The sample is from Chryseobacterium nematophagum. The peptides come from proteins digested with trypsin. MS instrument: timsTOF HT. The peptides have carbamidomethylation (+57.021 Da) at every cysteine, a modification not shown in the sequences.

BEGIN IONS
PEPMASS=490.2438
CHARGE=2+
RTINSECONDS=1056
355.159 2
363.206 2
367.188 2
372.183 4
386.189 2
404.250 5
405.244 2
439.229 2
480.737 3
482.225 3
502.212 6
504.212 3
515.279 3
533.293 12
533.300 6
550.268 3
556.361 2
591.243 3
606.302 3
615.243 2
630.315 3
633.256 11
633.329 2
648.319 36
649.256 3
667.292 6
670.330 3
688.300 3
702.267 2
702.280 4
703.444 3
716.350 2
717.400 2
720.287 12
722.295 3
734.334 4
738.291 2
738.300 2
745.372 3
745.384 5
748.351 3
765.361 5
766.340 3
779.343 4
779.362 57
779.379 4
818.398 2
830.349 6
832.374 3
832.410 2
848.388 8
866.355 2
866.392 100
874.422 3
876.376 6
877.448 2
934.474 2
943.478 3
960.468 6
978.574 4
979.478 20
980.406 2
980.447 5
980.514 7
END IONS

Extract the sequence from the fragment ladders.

The neutral mass of the precursor (m/z 490.2438, 2+) is 978.473 Da.

y-ion ladder, read starting at the C-terminus, from H2O plus a proton (19.018):
y ion 404.250: +385.232 = an unassigned stretch
y ion 533.293: +129.043 = E
y ion 648.319: +115.026 = D
y ion 779.362: +131.043 = M
y ion 866.392: +87.030 = S
What is left from the last y ion to MH+: 113.09 = L/I

These steps get as far as LSMDE{385.232}, leaving the gaps open. Each L may be isoleucine.

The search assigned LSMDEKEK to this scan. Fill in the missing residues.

KEK weighs 385.233, for the gap of 385.232.
Whole peptide: calculated 978.469 Da, measured 978.473.

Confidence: confident, 99%
Peak annotations: 404.25 (y3), 502.21 (DEKE internal), 504.21 (MDEK internal), 515.28 (y4-H2O), 533.29 (y4), 630.32 (y5-H2O), 648.32 (y5), 779.36 (y6), 848.39 (y7-H2O), 866.39 (y7), 979.48 (precursor)